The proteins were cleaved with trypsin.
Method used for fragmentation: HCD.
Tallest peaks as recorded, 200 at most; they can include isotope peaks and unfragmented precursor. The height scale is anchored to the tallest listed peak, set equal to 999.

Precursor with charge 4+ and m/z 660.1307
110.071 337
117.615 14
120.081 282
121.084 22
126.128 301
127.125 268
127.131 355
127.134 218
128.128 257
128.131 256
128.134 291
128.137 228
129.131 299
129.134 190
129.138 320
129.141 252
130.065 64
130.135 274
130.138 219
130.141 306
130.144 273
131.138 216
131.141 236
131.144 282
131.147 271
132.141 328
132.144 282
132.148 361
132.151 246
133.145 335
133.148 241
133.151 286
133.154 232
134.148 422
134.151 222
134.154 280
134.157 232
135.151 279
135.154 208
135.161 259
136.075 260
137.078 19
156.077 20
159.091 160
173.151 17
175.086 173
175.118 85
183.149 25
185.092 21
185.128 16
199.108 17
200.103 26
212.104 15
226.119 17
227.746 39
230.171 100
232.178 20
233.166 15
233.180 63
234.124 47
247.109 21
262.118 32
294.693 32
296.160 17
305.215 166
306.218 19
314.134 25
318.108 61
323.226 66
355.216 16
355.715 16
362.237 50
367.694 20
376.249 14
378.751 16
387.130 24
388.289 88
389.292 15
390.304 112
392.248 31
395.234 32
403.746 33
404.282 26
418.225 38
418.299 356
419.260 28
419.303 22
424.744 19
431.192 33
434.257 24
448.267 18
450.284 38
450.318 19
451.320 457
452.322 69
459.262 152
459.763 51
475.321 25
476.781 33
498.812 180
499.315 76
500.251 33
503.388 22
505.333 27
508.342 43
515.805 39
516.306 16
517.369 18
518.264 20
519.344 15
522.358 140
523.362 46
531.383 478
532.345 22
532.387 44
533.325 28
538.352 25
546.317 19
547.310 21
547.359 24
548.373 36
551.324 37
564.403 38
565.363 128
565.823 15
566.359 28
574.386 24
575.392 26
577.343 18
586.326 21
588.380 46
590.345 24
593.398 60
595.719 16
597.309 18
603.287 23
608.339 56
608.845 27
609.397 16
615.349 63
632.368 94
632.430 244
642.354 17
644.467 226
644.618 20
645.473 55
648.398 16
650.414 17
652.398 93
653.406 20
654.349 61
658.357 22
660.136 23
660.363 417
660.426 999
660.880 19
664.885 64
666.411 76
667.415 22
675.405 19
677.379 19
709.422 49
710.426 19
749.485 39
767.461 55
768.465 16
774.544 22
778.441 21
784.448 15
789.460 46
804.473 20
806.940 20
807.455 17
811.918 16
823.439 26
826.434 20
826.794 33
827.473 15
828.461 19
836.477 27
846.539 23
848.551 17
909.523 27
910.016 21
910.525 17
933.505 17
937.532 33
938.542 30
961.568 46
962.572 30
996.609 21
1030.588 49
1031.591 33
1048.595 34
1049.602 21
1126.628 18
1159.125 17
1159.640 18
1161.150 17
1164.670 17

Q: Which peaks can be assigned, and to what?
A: 451.320 [y1], 588.380 [y2], 294.693 [y2++], 450.284 [y5++], 996.609 [y6], 498.812 [y6++], 392.248 [b1], 505.333 [b2], 652.398 [b3], 789.460 [b4], 395.234 [b4++], 459.262 [b5++], 1030.588 [b6], 515.805 [b6++], 551.324 [b7++], 608.339 [b8++], 664.885 [b9++], 660.136 [parent++++], 296.160 [int(PPT)], 314.134 [int(PTD)], 110.071 [immonium H], 120.081 [immonium F], 305.215 [whole tag], 126.128 [reporter], 127.125 [reporter], 127.131 [reporter], 127.134 [reporter], 128.128 [reporter], 128.131 [reporter], 128.134 [reporter], 128.137 [reporter], 129.131 [reporter], 129.134 [reporter], 129.138 [reporter], 129.141 [reporter], 130.135 [reporter], 130.138 [reporter], 130.141 [reporter], 130.144 [reporter], 131.138 [reporter], 131.141 [reporter], 131.144 [reporter], 131.147 [reporter], 132.141 [reporter], 132.144 [reporter], 132.148 [reporter], 132.151 [reporter], 133.145 [reporter], 133.148 [reporter], 133.151 [reporter], 133.154 [reporter], 134.148 [reporter], 134.151 [reporter], 134.154 [reporter], 134.157 [reporter], 135.151 [reporter], 135.154 [reporter], 135.161 [reporter], 121.084 [immonium F isotope], 306.218 [whole tag isotope], 452.322 [y1 isotope], 459.763 [b5++ isotope], 499.315 [y6++ isotope], 516.306 [b6++ isotope], 608.845 [b8++ isotope], 653.406 [b3 isotope], 1031.591 [b6 isotope]

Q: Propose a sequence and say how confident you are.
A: [TMTpro]-SIFHQLANLPTDPPTIHK[TMTpro] (confidence 0.99)

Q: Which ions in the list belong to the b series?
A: b1, b2, b3, b4, b5, b6, b7, b8 and b9.

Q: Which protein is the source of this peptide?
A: Protein HID1 (HID1, Q8IV36), residues 559 to 576.